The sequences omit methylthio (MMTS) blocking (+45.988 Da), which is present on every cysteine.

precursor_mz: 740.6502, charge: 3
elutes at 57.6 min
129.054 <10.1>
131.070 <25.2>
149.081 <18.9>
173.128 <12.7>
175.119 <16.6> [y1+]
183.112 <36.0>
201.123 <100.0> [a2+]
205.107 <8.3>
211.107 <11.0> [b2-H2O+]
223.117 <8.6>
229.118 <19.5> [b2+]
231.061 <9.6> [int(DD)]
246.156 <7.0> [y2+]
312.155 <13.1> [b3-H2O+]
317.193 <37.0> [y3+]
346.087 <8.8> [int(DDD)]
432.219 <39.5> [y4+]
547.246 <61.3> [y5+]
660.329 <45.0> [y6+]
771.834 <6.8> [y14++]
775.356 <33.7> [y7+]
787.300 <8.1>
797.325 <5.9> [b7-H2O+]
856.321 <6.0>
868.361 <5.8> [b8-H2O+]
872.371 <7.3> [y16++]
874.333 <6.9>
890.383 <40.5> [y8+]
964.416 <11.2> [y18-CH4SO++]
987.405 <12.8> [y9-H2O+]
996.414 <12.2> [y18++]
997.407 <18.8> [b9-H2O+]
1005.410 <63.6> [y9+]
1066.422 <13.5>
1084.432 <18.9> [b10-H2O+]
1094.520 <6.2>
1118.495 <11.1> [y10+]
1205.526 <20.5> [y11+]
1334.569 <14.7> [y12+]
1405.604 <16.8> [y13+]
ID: EVTM(+15.99)NSHAESLDDDLDDAAR
Reliability: firm, 99%
Next best: nothing close
PTMs: oxidation on M4
Chemical formula: C87H138N26O40S
Precursor mass error: +0.2 ppm
Backbone bonds with an ion: 16 of 19
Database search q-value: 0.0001
Protein match: RNA cytidine acetyltransferase (AXG93_4324s1040, A0A176VZV0)
Protein positions: 906-925
Taxon: Marchantia polymorpha
Precursor neutral mass: 2218.929 Da

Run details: Material from Marchantia polymorpha was analysed. Digestion was done with trypsin. Spectra were acquired by HCD fragmentation; the instrument was Orbitrap Exploris 480.